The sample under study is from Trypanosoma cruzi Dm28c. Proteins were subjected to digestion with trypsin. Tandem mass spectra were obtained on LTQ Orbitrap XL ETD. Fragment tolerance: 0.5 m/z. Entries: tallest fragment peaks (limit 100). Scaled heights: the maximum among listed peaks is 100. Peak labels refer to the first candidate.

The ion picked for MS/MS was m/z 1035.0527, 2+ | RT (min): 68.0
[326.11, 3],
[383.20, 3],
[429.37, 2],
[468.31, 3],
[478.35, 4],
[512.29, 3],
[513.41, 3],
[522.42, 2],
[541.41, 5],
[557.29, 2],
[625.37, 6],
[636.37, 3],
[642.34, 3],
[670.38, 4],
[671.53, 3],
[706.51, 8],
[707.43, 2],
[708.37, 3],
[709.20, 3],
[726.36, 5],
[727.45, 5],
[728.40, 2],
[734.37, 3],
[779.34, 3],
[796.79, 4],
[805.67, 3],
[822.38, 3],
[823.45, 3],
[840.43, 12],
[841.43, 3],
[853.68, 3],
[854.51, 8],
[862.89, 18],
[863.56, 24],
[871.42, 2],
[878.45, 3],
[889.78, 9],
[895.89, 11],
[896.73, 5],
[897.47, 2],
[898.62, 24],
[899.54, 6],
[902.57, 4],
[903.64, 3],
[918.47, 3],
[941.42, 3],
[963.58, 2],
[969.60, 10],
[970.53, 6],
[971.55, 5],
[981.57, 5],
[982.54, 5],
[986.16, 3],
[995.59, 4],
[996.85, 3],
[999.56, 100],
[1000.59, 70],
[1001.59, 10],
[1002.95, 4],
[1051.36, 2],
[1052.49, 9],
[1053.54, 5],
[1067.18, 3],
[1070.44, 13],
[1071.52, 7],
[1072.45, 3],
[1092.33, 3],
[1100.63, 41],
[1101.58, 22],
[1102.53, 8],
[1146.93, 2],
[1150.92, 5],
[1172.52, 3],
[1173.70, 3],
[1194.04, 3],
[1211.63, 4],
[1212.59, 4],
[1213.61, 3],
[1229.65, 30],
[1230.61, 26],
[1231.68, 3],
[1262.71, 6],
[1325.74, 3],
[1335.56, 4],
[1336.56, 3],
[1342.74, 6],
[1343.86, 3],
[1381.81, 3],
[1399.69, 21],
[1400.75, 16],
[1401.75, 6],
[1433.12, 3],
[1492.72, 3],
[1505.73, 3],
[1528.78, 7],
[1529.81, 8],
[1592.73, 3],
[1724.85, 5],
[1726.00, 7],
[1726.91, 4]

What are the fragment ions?
y4: 478.35
y6: 706.51
y8: 902.57
y9: 999.56
y10: 1100.63
y11: 1229.65
y12: 1342.74
y13: 1399.69
y14: 1528.78
y16: 1724.85
y16++: 862.89
y17++: 898.62
b6: 670.38
b8: 840.43
b10: 1070.44
b14: 1492.72
y9-H2O: 981.57
y11-H2O: 1211.63
y12-NH3: 1325.74
y13-H2O: 1381.81
b8-H2O: 822.38
b10-H2O: 1052.49
a6: 642.34
a9: 941.42
b9 or y18-H2O++: 969.60
y6 M+1: 707.43
b8 M+1: 841.43
y8 M+1: 903.64
y9 M+1: 1000.59
b10-H2O M+1: 1053.54
b10 M+1: 1071.52
y10 M+1: 1101.58
y11 M+1: 1230.61
y12 M+1: 1343.86
y13 M+1: 1400.75
y16 M+1: 1726.00

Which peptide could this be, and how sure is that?
LC[+57.0215]APVEGLETPPVEVLAFK - 0.99

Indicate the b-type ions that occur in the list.
b6, b8, b10 and b14.

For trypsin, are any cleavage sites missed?
Zero.